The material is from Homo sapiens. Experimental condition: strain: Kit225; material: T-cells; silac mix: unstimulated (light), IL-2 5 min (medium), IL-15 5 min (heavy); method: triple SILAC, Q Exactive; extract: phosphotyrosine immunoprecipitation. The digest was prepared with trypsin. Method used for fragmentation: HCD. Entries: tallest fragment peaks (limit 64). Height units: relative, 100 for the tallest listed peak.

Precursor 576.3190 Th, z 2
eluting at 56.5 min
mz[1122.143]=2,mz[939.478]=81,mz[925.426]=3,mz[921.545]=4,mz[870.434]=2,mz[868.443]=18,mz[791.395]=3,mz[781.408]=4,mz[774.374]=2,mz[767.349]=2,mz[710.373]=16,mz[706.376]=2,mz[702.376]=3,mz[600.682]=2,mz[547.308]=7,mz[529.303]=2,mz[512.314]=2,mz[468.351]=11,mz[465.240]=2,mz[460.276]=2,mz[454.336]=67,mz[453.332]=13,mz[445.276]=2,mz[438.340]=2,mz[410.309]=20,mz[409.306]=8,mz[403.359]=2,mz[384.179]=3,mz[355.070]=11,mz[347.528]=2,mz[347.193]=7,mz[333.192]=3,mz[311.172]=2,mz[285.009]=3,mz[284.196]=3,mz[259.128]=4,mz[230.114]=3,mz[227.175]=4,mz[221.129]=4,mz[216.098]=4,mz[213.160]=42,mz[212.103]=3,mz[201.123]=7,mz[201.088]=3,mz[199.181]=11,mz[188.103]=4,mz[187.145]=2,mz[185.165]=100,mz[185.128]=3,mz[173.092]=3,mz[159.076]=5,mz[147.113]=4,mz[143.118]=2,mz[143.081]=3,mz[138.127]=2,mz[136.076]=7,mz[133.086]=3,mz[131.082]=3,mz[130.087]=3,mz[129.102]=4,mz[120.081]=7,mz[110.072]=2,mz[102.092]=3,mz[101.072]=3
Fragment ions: y1-H2O 129.102, y1-NH3 130.087, int. AS-CO 131.082, imm. Y 136.076, y1 147.113, int. AS 159.076, int. AQ[Deamidated]-CO 173.092, int. IA 185.128, a2 185.165, int. AQ[Deamidated] 201.088, int. SI 201.123, int. ASA-H2O 212.103, b2 213.160, int. ASA 230.114, y2-NH3 259.128, b3 284.196, y3 347.193, y4 460.276, y5-H2O 529.303, y5 547.308, y6 710.373, y7 781.408, y8 868.443, y9 939.478
Candidate: LVASAYSIAQ[Deamidated]K
Probability: 99%
Molecular formula: C52H86N12O17; Share of listed intensity explained: 59%; Species: Homo sapiens; Precursor neutral mass: 1150.623 Da